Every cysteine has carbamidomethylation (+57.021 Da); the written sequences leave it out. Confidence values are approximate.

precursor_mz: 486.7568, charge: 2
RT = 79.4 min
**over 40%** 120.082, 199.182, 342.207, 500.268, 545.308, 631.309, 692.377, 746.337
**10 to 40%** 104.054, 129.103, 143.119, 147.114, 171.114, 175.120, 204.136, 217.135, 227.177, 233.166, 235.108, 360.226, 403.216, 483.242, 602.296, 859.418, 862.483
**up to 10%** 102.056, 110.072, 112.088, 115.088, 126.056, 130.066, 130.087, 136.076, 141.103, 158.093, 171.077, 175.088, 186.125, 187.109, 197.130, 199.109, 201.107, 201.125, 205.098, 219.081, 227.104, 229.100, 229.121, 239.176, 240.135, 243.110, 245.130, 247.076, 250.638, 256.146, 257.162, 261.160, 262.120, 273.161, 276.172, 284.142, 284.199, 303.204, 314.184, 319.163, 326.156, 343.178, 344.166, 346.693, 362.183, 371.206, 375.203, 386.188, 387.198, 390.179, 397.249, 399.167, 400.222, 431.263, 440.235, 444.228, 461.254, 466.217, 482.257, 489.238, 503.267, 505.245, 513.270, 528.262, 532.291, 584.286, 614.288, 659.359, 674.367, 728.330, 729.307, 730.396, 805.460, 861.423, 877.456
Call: LLDMPPMR, probability 99%
Formula: C42H73N11O11S2 | Theoretical neutral mass: 971.4932 Da | Precursor error: +6.0 ppm | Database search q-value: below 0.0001 | Observed mass: 971.499 Da | Order not fixed by the main ion series: P6-M7
Labelled peaks: {"104.054": "Imm-M", "112.088": "Imm-R-NH3", "158.093": "y1-NH3", "175.120": "y1", "199.182": "a2", "201.107": "int(MP-CO)", "201.125": "int(LD-CO)", "219.081": "int(DM-CO)", "227.177": "b2", "229.100": "int(MP)", "229.121": "int(LD)", "247.076": "int(DM)", "250.638": "y4++", "326.156": "int(MPP)", "342.207": "b3", "386.188": "y3-NH3", "403.216": "y3", "482.257": "y4-H2O", "483.242": "y4-NH3", "500.268": "y4", "614.288": "y5-NH3", "631.309": "y5", "728.330": "y6-H2O", "729.307": "y6-NH3", "746.337": "y6", "859.418": "y7"}

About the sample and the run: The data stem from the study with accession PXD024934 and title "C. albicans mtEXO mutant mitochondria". The material is from Candida albicans. Proteolysis: trypsin. Mass spectrometer: LTQ Orbitrap Elite. Fragmentation method: HCD.